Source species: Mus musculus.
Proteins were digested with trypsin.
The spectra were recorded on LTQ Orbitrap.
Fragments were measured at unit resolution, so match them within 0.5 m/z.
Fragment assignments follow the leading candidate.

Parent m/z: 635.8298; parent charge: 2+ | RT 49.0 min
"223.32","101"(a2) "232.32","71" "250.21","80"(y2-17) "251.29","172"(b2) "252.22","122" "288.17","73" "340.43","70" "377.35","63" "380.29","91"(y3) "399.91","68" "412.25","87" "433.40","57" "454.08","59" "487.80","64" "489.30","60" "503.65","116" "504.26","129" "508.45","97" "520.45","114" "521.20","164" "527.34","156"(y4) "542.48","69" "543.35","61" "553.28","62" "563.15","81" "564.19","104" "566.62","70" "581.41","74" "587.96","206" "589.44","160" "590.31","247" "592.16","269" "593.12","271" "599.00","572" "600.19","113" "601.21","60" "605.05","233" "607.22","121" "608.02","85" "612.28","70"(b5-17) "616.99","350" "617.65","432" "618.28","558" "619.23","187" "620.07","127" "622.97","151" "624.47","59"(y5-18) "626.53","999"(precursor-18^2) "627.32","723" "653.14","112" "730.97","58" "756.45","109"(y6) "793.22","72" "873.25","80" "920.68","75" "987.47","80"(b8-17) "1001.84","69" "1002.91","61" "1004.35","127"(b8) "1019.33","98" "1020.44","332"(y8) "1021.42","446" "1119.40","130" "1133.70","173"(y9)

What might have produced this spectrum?
HLTYNDFINK(+6.02)
Estimated confidence: almost certain, 99%